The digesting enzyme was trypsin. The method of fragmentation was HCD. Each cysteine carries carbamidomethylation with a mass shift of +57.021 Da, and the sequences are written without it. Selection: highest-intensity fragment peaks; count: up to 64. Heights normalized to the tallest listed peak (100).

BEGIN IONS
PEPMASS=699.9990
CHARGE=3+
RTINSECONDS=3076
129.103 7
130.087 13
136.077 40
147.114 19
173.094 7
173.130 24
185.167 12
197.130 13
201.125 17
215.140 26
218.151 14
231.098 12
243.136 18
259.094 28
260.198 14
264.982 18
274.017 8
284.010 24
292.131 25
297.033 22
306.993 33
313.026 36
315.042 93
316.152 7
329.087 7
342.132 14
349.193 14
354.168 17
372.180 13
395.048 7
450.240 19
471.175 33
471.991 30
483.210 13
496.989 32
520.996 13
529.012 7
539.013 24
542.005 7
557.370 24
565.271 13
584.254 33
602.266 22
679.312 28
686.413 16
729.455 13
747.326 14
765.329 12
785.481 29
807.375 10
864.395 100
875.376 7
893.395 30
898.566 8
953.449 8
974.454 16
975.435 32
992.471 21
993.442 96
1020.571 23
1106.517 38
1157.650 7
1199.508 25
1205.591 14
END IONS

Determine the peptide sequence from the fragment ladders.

Since the precursor at m/z 699.9990 has charge 3+, its neutral mass is 2096.975 Da.

From the C-terminus, the y series, with water plus one proton (19.018) as its origin:
y1 147.114: +128.096 = K
y2 218.151: +71.037 = A
y3 349.193: +131.042 = M
y4 450.240: +101.047 = T
y5 565.271: +115.031 = D
y6 679.312: +114.041 = N
y7 807.375: +128.063 = Q
y8 864.395: +57.020 = G
y9 993.442: +129.047 = E
y10 1106.517: +113.075 = L/I
y11 1205.591: +99.074 = V
From the last y ion to the intact peptide (MH+): 892.39 = an open gap

Start at 1.007 (a proton) and follow the b series from the N-terminus:
b2 231.098: +230.091 = a mass that would fit E + T, or M + V
b 602.266: +371.168 = an open gap
b 765.329: +163.063 = Y
b 893.395: +128.066 = Q
b 992.471: +99.076 = V

These steps get as far as [gap 230.091][gap 371.168]YQVLEGQNDTMAK, leaving the gaps open. Each L may be isoleucine.

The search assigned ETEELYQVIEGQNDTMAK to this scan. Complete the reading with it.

The gap of 230.091 is ET, calculated 230.090.
The gap of 371.168 is EEL, calculated 371.169.
Peptide mass: 2096.957 Da (calculated).

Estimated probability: 0.99
Assignments:
129.103  y1-H2O
130.087  y1-NH3
136.077  imm Y
147.114  y1
201.125  y2-NH3
215.140  EL-CO internal
218.151  y2
231.098  b2
243.136  EL internal
259.094  EE internal
292.131  YQ internal
342.132  b3-H2O
349.193  y3
354.168  EEL-H2O internal
372.180  EEL internal
450.240  y4
471.175  b4-H2O
565.271  y5
584.254  b5-H2O
602.266  b5
679.312  y6
747.326  b6-H2O
765.329  b6
807.375  y7
864.395  y8
875.376  b7-H2O
893.395  b7
974.454  b8-H2O
975.435  b8-NH3
992.471  b8
993.442  y9
1106.517  y10
1205.591  y11